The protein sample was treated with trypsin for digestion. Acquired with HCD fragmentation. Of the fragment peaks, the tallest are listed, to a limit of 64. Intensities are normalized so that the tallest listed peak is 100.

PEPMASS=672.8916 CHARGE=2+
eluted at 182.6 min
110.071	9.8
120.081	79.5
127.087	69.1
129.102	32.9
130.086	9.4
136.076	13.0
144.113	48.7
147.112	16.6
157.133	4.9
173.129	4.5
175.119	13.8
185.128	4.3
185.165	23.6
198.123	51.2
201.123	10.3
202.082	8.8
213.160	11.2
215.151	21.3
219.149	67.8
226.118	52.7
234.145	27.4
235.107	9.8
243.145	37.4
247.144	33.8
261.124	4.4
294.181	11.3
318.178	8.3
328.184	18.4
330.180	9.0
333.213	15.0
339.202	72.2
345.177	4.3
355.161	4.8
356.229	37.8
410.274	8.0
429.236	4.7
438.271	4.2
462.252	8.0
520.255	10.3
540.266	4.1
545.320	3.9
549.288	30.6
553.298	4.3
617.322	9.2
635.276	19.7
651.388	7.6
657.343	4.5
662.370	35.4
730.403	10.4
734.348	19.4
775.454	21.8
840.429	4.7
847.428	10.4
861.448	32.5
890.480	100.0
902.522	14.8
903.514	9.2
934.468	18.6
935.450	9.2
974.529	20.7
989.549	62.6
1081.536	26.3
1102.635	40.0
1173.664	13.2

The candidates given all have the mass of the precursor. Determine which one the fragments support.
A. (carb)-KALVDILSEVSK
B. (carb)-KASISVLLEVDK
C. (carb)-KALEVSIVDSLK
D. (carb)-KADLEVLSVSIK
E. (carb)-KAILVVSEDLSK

A

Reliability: 0.98
Peak identities: y8 at 890.480 | b3-NH3 at 339.202 | y9 at 989.549 | b2-NH3 at 226.118 | a1 at 144.113 | y10 at 1102.635 | b3 at 356.229 | b2 at 243.145 | y6 at 662.370 | y1-H2O at 129.102 | y5 at 549.288 | y2 at 234.145 | internal LV-CO at 185.165 | y7 at 775.454 | a2 at 215.151 | internal LVD at 328.184 | y1 at 147.112 | y3 at 333.213 | y11 at 1173.664 | internal LV at 213.160 | internal LS at 201.123 | y1-NH3 at 130.086 | y4 at 462.252 | internal AL-CO at 157.133 | internal DILS at 429.236 | internal LS-CO at 173.129 | internal AL at 185.128 | b5-NH3 at 553.298 | b4-NH3 at 438.271